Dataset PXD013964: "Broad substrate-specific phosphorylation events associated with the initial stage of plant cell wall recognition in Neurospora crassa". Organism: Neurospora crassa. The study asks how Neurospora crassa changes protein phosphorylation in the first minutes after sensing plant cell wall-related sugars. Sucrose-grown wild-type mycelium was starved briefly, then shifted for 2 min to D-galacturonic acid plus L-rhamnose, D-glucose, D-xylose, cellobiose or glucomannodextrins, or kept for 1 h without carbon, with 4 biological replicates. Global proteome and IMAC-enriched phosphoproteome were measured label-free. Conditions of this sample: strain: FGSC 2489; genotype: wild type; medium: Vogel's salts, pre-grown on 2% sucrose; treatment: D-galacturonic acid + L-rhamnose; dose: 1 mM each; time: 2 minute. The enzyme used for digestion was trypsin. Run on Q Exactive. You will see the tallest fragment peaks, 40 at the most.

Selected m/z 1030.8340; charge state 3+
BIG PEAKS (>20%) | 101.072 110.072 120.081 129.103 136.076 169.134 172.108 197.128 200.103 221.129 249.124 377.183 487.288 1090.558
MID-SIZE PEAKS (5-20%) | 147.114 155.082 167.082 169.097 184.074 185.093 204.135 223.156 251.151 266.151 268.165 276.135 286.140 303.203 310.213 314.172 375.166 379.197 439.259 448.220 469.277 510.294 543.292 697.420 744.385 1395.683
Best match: TFQAPVLEAYAMTEAAHQMTSNPLPSVGK as its M+1 isotope (35%); else TFQAPVLEAYAMTEAAHQMTSN(+0.98)PLPSVGK (25%); else TFQAPVLEAYAMTEAAHQ(+0.98)MTSNPLPSVGK (20%)
Neutral mass: 3089.480 Da (M+1 peak)
Fragment ions under the best match: {"imm Q": 101.072, "imm H": 110.072, "imm F": 120.081, "y1-H2O": 129.103, "imm Y": 136.076, "y1": 147.114, "internal-PS-H2O": 167.082, "internal-AP": 169.097, "internal-PV-CO": 169.134, "internal-QA-CO": 172.108, "internal-PS": 185.093, "internal-PV": 197.128, "internal-QA": 200.103, "y2": 204.135, "a2": 221.129, "b2": 249.124, "internal-APV": 268.165, "internal-FQ": 276.135, "y3": 303.203, "internal-PVL": 310.213, "internal-LEA": 314.172, "b3": 377.183, "internal-PVLE": 439.259, "b4": 448.220, "y5-H2O": 469.277, "y5": 487.288, "internal-PVLEA": 510.294, "y7": 697.420}